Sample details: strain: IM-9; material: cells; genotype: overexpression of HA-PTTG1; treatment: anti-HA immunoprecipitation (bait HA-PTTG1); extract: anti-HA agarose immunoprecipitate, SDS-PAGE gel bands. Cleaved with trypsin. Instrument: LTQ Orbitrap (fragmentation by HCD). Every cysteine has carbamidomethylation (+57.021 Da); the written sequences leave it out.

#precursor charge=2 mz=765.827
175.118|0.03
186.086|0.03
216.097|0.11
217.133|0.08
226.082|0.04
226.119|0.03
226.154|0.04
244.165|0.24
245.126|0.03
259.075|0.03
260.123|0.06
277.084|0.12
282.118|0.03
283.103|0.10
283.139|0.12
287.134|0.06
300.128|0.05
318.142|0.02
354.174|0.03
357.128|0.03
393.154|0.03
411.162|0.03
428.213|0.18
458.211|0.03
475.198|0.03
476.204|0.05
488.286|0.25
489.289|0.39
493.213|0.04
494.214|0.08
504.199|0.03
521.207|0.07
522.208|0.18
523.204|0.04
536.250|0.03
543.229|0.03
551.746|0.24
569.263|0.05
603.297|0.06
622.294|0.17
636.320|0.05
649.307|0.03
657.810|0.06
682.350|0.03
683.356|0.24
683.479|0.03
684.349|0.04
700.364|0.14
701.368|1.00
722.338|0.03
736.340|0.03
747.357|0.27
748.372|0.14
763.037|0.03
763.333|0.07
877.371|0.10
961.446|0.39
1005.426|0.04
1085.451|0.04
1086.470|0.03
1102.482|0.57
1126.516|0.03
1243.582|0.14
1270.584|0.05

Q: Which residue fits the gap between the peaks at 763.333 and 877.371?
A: Observed 114.038, residue mass 114.043, matched to asparagine (N).

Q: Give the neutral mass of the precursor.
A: 1529.639 Da, the result of (m/z minus 1.00728) times 2.

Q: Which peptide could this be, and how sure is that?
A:
1) ENGQPQNCGGQWR (99%)

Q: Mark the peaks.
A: 1102.482 [y9+] | 551.746 [y9++] | 283.139 [internal GQP] | 216.097 [a2+] | 283.103 [b3-H2O+] | 877.371 [y7+] | 763.333 [y6+] | 603.297 [y5+] | 300.128 [internal NGQ] | 226.082 [b2-H2O+] | 1085.451 [y9-NH3+] | 1005.426 [y8+] | 354.174 [internal QPQ] | 175.118 [y1+] | 543.229 [y9-NH3++] | 411.162 [b4-H2O+]